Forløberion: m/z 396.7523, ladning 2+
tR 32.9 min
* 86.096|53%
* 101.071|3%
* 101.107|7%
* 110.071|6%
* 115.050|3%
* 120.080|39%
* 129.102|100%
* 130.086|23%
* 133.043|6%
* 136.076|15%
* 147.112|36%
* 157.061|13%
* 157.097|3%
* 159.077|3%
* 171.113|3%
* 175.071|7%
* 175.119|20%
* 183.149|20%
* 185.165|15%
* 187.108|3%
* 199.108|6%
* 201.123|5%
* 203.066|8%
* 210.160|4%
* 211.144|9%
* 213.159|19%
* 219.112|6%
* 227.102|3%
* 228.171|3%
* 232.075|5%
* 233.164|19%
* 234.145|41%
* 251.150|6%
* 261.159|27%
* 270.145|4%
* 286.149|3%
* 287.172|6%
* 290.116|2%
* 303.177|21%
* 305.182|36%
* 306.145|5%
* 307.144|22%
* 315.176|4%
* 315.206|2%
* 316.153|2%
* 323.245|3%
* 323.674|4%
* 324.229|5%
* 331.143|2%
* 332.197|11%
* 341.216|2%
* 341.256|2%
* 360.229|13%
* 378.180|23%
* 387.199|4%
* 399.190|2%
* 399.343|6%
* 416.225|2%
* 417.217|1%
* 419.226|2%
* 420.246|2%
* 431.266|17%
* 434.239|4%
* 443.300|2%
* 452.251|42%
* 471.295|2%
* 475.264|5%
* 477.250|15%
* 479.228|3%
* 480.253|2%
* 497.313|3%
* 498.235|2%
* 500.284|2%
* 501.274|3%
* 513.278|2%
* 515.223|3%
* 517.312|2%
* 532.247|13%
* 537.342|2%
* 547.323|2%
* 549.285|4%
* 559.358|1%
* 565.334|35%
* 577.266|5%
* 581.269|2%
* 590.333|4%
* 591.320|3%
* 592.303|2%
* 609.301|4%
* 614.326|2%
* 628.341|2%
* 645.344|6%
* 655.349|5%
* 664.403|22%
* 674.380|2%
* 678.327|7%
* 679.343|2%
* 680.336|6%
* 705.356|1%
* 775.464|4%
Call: KVIFASK
Chance of being right: 99%
Mods: none | Monoisotopic mass: 791.4905 Da | Precursor mass error: -0.6 ppm | Cleavages seen: 6 of 6 | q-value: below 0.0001
Explained peaks:
86.096  L/I immonium
101.107  a1
120.080  F immonium
129.102  y1-H2O
130.086  y1-NH3
147.112  y1
210.160  b2-H2O
211.144  b2-NH3
228.171  b2
234.145  y2
287.172  y3-H2O
305.182  y3
306.145  int FAS
323.245  b3-H2O
324.229  b3-NH3
332.197  int IFA
341.256  b3
360.229  int VIF
419.226  int IFAS
431.266  int VIFA
434.239  y4-H2O
452.251  y4
471.295  b4-NH3
547.323  y5-H2O
559.358  b5
565.334  y5
664.403  y6

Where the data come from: Conditions of this sample: organism: Cuerna striata; material: spermatostyles (pooled from several males); extract: SDS-PAGE gel slice, in-gel tryptic digest; fraction: gel slice 4. The enzyme used for digestion was trypsin. Spectra from Orbitrap Fusion Lumos.